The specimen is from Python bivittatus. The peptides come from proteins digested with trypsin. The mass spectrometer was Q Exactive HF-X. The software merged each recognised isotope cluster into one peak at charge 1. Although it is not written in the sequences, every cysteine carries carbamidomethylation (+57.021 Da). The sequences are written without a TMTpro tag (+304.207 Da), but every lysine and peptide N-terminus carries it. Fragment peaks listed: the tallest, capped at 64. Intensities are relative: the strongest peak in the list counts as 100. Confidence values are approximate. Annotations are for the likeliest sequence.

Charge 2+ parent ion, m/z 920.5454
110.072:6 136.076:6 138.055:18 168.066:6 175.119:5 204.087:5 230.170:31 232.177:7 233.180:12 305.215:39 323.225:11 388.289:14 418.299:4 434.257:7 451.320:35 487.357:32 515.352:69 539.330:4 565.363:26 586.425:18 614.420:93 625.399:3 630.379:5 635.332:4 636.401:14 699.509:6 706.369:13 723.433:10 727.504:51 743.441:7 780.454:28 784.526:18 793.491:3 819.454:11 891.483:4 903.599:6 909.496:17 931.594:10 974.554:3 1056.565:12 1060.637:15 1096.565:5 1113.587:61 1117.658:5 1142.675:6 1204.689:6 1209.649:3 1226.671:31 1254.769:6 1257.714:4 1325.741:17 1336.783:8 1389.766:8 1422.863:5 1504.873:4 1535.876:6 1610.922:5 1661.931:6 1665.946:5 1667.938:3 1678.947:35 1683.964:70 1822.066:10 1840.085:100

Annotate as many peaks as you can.
451.320 [y(1)] | 565.363 [y(2)] | 636.401 [y(3)] | 723.433 [y(4)] | 780.454 [y(5)] | 909.496 [y(6)] | 1056.565 [y(7)] | 1113.587 [y(8)] | 1226.671 [y(9)] | 1325.741 [y(10)] | 515.352 [b(2)] | 614.420 [b(3)] | 727.504 [b(4)] | 784.526 [b(5)] | 931.594 [b(6)] | 1060.637 [b(7)] | 1117.658 [b(8)] | 1204.689 [b(9)] | 1389.766 [b(11)] | 891.483 [y(6)-H2O] | 1096.565 [y(8)-NH3] | 1209.649 [y(9)-NH3] | 1257.714 [b(10)-H2O] | 487.357 [a(2)] | 586.425 [a(3)] | 699.509 [a(4)] | 903.599 [a(6)] | 1840.085 [p] | 305.215 [cleaved tag]

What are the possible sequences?
PIVIGFEGSANK (99%)

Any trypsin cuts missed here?
No.

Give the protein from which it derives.
N(6)-L-threonylcarbamoyladenine synthase (OSGEP, A0A9F2R7L9), residues 2 to 13.